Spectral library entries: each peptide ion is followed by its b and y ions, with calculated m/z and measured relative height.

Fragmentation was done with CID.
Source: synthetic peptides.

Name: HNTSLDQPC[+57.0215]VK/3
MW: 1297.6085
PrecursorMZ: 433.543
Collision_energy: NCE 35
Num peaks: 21
147.113 10 y1
220.598 2 b4 2+
246.181 3 y2
252.109 15 b2
277.140 7 b5 2+
316.165 14 y5 2+
334.654 43 b6 2+
353.157 4 b3
373.679 34 y6 2+
398.683 59 b7 2+
406.212 7 y3
440.189 19 b4
473.737 2 y8 2+
503.265 100 y4
524.261 3 y9 2+
553.273 49 b5
576.759 33 b10 2+
631.323 18 y5
668.300 19 b6
746.350 13 y6
796.358 9 b7

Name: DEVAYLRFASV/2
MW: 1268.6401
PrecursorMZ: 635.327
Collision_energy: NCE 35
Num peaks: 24
205.118 23 y2
245.077 15 b2
276.155 1 y3
344.145 16 b3
415.182 17 b4
423.224 11 y4
424.219 3 b7 2+
428.240 1 y7 2+
463.758 1 y8 2+
497.753 2 b8 2+
513.293 12 y9 2+
533.272 25 b9 2+
576.788 100 b10 2+
578.246 20 b5
579.325 40 y5
691.330 20 b6
692.409 39 y6
847.431 27 b7
855.472 33 y7
926.509 32 y8
994.499 9 b8
1025.578 9 y9
1065.536 90 b9
1152.568 6 b10

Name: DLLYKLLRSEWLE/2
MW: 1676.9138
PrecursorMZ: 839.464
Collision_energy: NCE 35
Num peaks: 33
261.145 3 y2
342.202 18 b3
373.726 1 b6 2+
410.203 1 y6 2+
430.268 3 b7 2+
447.224 7 y3
505.266 26 b4
508.319 4 b8 2+
523.287 2 y8 2+
551.835 2 b9 2+
576.266 2 y4
587.335 9 y9 2+
616.356 13 b10 2+
633.361 8 b5
663.298 6 y5
668.867 22 y10 2+
709.396 57 b11 2+
725.409 12 y11 2+
746.445 24 b6
765.938 100 b12 2+
781.951 61 y12 2+
819.400 36 y6
859.529 15 b7
932.484 51 y7
1015.630 33 b8
1045.568 78 y8
1102.662 8 b9
1173.663 44 y9
1231.704 40 b10
1336.726 21 y10
1417.784 11 b11
1449.810 2 y11
1530.868 2 b12

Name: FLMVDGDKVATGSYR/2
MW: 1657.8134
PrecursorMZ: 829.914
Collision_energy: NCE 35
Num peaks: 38
261.160 12 b2
338.182 2 y2
392.200 14 b3
425.214 2 y3
441.246 4 y8 2+
482.236 18 y4
491.269 4 b4
498.759 3 y9 2+
503.257 2 b9 2+
527.270 10 y10 2+
583.283 28 y5
584.783 18 y11 2+
589.300 3 b11 2+
606.296 14 b5
617.810 2 b12 2+
634.318 37 y12 2+
654.321 74 y6
661.326 3 b13 2+
663.317 10 b6
699.838 80 y13 2+
742.858 2 b14 2+
753.389 53 y7
756.380 35 y14 2+
778.344 13 b7
881.484 45 y8
906.439 7 b8
996.511 12 y9
1005.507 28 b9
1053.532 100 y10
1076.544 9 b10
1168.559 80 y11
1177.592 6 b11
1234.614 2 b12
1267.628 32 y12
1321.646 2 b13
1398.668 19 y13
1484.709 5 b14
1511.752 4 y14

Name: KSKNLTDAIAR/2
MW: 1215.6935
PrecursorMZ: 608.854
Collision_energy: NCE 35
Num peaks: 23
175.119 2 y1
216.134 13 b2
246.156 7 y2
344.229 15 b3
359.240 4 y3
430.277 100 y4
458.272 2 b4
486.280 2 b9 2+
501.291 52 y9 2+
521.798 3 b10 2+
544.807 84 y10 2+
545.304 47 y5
571.356 12 b5
646.352 59 y6
672.404 3 b6
759.436 51 y7
787.431 55 b7
858.468 4 b8
873.479 92 y8
971.552 5 b9
1001.574 23 y9
1042.589 10 b10
1088.606 36 y10

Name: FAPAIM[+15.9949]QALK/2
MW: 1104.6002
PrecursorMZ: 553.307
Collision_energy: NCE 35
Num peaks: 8
219.113 2 b2
444.255 100 y8 2+
500.287 1 b5
606.328 2 y5
719.412 2 y6
790.449 1 y7
887.502 7 y8
959.502 2 b9

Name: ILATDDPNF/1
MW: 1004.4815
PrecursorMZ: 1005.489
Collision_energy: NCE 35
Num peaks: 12
298.213 3 b3
377.182 72 y3
399.260 4 b4
492.209 29 y4
514.287 7 b5
607.236 7 y5
629.314 100 b6
708.284 36 y6
726.367 4 b7
779.321 84 y7
840.410 45 b8
892.405 4 y8

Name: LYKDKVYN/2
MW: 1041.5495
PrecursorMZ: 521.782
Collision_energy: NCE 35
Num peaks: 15
277.155 22 b2
296.124 15 y2
324.689 2 b5 2+
374.224 3 b6 2+
383.708 56 y6 2+
395.193 4 y3
405.250 3 b3
455.755 39 b7 2+
465.240 69 y7 2+
638.314 49 y5
648.372 5 b5
747.440 16 b6
766.409 100 y6
910.503 21 b7
929.473 7 y7

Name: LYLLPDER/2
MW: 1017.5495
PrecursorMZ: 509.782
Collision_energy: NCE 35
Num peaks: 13
175.119 3 y1
277.155 47 b2
304.162 22 y2
371.708 3 y6 2+
390.239 70 b3
419.188 1 y3
453.240 3 y7 2+
503.323 4 b4
516.241 56 y4
629.325 54 y5
715.403 3 b6
742.409 100 y6
905.473 2 y7

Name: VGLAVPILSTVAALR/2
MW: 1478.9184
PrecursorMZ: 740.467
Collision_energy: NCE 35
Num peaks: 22
270.181 1 b3
341.218 13 b4
430.277 1 y4
440.287 22 b5
520.827 3 y10 2+
529.346 1 y5
570.361 3 y11 2+
605.880 1 y12 2+
630.393 7 y6
650.424 2 b7
662.422 2 y13 2+
690.932 2 y14 2+
717.425 12 y7
763.508 5 b8
830.509 3 y8
850.540 5 b9
943.594 1 y9
951.587 1 b10
1040.646 100 y10
1050.656 1 b11
1139.715 5 y11
1210.752 1 y12

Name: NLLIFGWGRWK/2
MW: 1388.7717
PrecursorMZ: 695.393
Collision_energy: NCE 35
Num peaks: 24
228.134 11 b2
333.192 4 y2
341.218 49 b3
395.211 1 y6 2+
454.302 15 b4
468.746 9 y7 2+
489.293 6 y3
525.288 11 y8 2+
529.301 4 b9 2+
546.315 22 y4
581.830 42 y9 2+
601.371 6 b5
622.340 6 b10 2+
638.372 11 y10 2+
658.392 6 b6
732.394 16 y5
789.415 55 y6
844.472 3 b7
901.493 3 b8
936.484 100 y7
1049.568 49 y8
1057.594 13 b9
1162.652 17 y9
1243.673 10 b10

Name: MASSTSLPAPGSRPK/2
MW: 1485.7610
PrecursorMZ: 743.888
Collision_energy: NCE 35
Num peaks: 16
544.320 1 y5
555.817 2 y11 2+
565.229 1 b6
599.333 2 y12 2+
641.373 29 y6
642.849 24 y13 2+
678.313 5 b7
712.410 5 y7
809.463 100 y8
846.403 3 b9
922.547 8 y9
1009.579 9 y10
1087.509 2 b12
1110.627 3 y11
1197.659 1 y12
1243.610 3 b13